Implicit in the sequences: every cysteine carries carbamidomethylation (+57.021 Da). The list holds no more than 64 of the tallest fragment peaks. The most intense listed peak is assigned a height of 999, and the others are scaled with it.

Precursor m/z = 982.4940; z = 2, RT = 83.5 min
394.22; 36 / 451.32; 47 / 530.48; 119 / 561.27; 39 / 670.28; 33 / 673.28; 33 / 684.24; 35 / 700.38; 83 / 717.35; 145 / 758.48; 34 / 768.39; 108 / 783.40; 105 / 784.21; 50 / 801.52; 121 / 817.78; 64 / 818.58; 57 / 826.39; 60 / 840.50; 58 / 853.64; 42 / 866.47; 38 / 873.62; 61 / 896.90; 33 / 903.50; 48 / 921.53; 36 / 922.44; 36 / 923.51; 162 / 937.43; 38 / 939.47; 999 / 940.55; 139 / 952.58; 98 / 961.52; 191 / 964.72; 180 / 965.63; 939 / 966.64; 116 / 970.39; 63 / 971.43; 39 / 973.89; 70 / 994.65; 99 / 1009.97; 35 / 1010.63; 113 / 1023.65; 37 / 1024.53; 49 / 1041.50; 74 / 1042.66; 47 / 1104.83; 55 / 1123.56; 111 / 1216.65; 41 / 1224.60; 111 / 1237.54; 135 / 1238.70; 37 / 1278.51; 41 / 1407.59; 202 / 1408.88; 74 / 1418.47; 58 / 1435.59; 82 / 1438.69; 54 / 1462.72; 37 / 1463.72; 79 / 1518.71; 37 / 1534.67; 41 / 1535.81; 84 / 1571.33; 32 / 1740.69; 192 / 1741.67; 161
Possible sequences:
1. DTLVQGLNEAGDDLEAVAK(+6.02) - confident, 99%
Modifications: a heavy SILAC label on K19; Molecular formula: C76[13C]6H136N22O33; Monoisotopic mass: 1962.9841 Da; Error: -5.4 ppm; Protein's organism: Mus musculus; Observed mass: 1962.973 Da
Assignments:
y4 394.22
y8 866.47
y9 923.51
y10 994.65
y11 1123.56
y12 1237.54
y14 1407.59
y15 1535.81
y15++ 768.39
b9 970.39
b10 1041.50
b17 1740.69
y15-NH3 1518.71
b9-H2O 952.58
b10-H2O 1023.65
b10-NH3 1024.53
b9 isotope 971.43
b10 isotope 1042.66
y12 isotope 1238.70
b17 isotope 1741.67

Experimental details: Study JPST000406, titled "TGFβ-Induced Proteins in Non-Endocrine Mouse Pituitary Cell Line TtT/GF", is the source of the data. Sample: Mus musculus. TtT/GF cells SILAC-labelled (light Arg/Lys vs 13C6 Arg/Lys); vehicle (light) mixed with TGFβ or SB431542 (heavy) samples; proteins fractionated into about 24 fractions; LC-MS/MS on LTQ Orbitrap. The sample: strain: TtT/GF; material: cultured cells; silac mix: vehicle (light) and TGFβ (heavy); fraction: fraction 1. Peptides were produced with trypsin as the protease. Instrument for these spectra: LTQ Orbitrap. Fragment masses are of low resolution, good to about 0.5 m/z.